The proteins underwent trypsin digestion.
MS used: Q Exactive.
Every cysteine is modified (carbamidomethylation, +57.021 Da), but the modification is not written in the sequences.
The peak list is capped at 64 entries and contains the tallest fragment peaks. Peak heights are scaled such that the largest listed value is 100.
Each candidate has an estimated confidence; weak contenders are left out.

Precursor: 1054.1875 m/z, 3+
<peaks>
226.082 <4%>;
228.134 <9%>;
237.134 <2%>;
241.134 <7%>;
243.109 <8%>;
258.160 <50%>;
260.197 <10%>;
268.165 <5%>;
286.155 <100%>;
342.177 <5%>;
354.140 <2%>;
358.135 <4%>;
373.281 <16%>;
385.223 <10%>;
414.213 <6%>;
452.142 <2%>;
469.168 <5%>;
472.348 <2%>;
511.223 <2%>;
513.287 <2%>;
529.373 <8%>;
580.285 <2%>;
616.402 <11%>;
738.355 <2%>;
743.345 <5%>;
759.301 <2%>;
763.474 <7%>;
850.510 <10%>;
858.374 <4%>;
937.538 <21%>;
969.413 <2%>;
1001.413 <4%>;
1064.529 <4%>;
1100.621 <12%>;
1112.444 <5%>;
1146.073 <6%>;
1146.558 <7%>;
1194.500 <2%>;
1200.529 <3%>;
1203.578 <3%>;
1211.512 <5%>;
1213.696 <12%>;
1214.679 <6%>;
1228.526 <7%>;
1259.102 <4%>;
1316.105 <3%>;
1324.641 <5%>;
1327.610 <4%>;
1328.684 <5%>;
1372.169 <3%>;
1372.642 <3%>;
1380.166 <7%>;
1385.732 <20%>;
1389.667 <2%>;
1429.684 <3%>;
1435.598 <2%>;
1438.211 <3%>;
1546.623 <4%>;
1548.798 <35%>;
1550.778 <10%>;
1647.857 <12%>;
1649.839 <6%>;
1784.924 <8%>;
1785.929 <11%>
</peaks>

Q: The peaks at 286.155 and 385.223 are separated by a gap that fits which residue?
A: Taking the difference yields 99.068, in agreement with valine (V), residue mass 99.068.

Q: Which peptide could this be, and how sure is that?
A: VWVQNQDYTNQHVYGDLYSSFSGVLLK (prob. 0.99)

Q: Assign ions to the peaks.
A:
m/z 228.134: int VQ
m/z 237.134: int HV
m/z 243.109: int QN
m/z 258.160: a2
m/z 260.197: y2
m/z 286.155: b2
m/z 342.177: int VQN
m/z 358.135: int NQD
m/z 373.281: y3
m/z 385.223: b3
m/z 414.213: int WVQ
m/z 472.348: y4
m/z 513.287: b4
m/z 529.373: y5
m/z 616.402: y6
m/z 738.355: b6-NH3
m/z 763.474: y7
m/z 850.510: y8
m/z 937.538: y9
m/z 1064.529: y19²⁺
m/z 1146.073: y20²⁺
m/z 1203.578: y21²⁺
m/z 1213.696: y11
m/z 1259.102: y22-NH3²⁺
m/z 1316.105: y23-NH3²⁺
m/z 1324.641: y23²⁺
m/z 1380.166: y24-NH3²⁺
m/z 1385.732: y13
m/z 1429.684: y25-NH3²⁺
m/z 1438.211: y25²⁺
m/z 1548.798: y14
m/z 1647.857: y15
m/z 1784.924: y16
m/z 1785.929: y16 13C

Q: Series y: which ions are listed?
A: y2, y3, y4, y5, y6, y7, y8, y9, y11, y13, y14, y15, y16, y19, y20, y21, y23 and y25.

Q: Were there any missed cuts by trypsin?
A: None.